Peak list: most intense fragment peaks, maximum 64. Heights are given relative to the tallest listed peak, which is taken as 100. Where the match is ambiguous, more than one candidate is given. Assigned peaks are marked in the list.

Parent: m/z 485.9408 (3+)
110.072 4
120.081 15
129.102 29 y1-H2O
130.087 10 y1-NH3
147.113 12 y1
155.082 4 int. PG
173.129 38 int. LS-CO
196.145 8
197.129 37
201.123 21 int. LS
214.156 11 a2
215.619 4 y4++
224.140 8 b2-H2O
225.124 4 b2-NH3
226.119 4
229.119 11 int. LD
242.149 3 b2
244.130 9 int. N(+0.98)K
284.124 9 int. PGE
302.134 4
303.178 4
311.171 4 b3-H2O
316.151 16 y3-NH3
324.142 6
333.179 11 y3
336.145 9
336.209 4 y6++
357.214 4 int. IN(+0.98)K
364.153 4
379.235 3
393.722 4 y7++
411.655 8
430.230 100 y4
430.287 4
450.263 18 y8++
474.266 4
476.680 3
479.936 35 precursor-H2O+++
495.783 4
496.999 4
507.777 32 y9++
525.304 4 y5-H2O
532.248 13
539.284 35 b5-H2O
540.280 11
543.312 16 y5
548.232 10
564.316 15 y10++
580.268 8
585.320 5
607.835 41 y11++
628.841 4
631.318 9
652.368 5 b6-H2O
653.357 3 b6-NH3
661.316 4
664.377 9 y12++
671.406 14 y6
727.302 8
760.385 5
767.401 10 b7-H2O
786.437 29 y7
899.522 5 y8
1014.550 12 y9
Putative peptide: QLSLDIN(+0.98)KLPGEK (secure)
Formula: C64H110N16O22; Theoretical neutral mass: 1454.7981 Da; Error: +1.7 ppm; Matched intensity: 75%; Residues whose order the peaks leave open: G11-E12

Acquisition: Sample origin: Homo sapiens. Proteolytic enzyme: trypsin. Fragmentation by HCD.